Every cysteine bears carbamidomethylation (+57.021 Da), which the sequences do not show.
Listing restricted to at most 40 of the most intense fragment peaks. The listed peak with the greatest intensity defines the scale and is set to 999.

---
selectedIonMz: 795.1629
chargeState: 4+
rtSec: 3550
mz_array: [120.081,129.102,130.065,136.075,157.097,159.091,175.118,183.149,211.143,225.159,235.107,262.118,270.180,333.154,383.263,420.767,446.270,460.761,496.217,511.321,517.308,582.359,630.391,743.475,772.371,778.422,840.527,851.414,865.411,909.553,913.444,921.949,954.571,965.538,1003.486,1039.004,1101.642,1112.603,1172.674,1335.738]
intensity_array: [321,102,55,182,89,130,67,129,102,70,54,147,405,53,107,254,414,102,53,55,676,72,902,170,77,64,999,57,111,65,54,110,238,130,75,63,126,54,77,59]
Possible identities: {"GVLLQALNDKDM[Oxidation]NDWLYAFNPLLAGTIR": "99%"}
Chemical formula: C144H225N37O42S; Error: -3.3 ppm; From protein: Kinesin-like protein KIF1B (KIF1B, O60333); Position in protein: 1776-1803; Protein's organism: Homo sapiens; Neutral mass: 3176.622 Da; Stretches of unproven order: G1-V2, L7-D14, G25-I27
Matched peaks:
  840.527 y(8)
  630.391 y(6)
  517.308 y(5)
  446.270 y(4)
  270.180 b(3)
  120.081 immonium F
  420.767 y(8) 2+
  954.571 y(9)
  136.075 immonium Y
  743.475 y(7)
  262.118 internal FN
  159.091 immonium W
  183.149 internal PL-CO
  1101.642 y(10)
  865.411 b(15) 2+
  921.949 b(16) 2+
  383.263 b(4)
  211.143 internal PL
  129.102 a(2)
  157.097 b(2)
  772.371 b(14) 2+
  1172.674 y(11)
  1003.486 b(17) 2+
  582.359 b(6)
  175.118 y(1)
  1039.004 b(18) 2+
  1335.738 y(12)
  511.321 b(5)
  913.444 b(16)-NH3 2+
  235.107 internal YA
  333.154 internal AFN
  496.217 internal YAFN

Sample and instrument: The sample was obtained from Homo sapiens. Digestion was done with trypsin. Note that fragmentation was by HCD.